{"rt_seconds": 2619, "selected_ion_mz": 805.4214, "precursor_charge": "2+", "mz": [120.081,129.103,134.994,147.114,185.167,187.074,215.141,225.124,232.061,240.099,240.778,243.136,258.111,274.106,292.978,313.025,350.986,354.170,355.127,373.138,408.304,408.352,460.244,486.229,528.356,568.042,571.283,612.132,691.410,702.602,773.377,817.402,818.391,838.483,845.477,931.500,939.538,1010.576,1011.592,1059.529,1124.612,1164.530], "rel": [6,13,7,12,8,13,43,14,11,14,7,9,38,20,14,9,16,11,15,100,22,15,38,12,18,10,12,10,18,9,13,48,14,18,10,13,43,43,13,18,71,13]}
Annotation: 373.138 = b4, 1124.612 = y10, 939.538 = y8, 1010.576 = y9, 258.111 = b3, 274.106 = SAD internal, 528.356 = y5, 691.410 = y6, 838.483 = y7, 355.127 = b4-H2O, 240.099 = b3-H2O, 187.074 = b2, 129.103 = y1-H2O, 147.114 = y1, 486.229 = b5, 120.081 = imm(F)
ID: (+42.01)-GSADLNATFYGPVKK, probability 99%
PTMs: acetylation on the N-terminus
Molecular formula: C73H112N18O23
Matched intensity: 53%
Protein: Cullin-3 (CUL3, Q13618)
Protein positions: 555-569
Residues whose order the peaks leave open: G1-S2, G11-K14

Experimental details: Taxonomy: Homo sapiens. Fragmentation was done with HCD.